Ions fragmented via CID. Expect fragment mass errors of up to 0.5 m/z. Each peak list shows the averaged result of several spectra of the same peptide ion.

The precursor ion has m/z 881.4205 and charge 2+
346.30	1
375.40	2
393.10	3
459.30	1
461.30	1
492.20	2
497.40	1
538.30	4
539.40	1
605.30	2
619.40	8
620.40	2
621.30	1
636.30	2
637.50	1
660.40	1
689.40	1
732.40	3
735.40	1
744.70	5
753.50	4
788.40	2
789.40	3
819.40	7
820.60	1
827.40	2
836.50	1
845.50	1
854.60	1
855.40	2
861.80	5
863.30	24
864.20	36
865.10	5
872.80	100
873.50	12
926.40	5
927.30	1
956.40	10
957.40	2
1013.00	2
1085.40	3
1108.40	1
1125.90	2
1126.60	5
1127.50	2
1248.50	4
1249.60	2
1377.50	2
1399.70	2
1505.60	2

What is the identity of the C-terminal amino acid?
The residue is arginine (R).

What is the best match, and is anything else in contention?
QKQEYEHSIC(+57.02)INGR, probability 0.99

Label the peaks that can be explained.
619.40 y5 | 620.40 y5 M+1 | 732.40 y6 | 753.50 y12++ | 788.40 b6-H2O | 789.40 b6-NH3 | 819.40 y7 | 820.60 y7 M+1 | 872.80 parent-H2O++ | 926.40 b7-NH3 | 927.30 b7-NH3 M+1 | 956.40 y8 | 957.40 y8 M+1 | 1085.40 y9 | 1126.60 b9-NH3 | 1127.50 b9-NH3 M+1 | 1248.50 y10 | 1249.60 y10 M+1 | 1399.70 b11-NH3

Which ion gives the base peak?
The peak at m/z 872.80 comes from parent-H2O++, that is, the whole peptide after loss of water.

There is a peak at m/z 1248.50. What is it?
m/z 1248.50 = y10; the last 10 residues (YEHSICINGR), charge 1+.

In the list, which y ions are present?
y5, y6, y7, y8, y9, y10 and y12.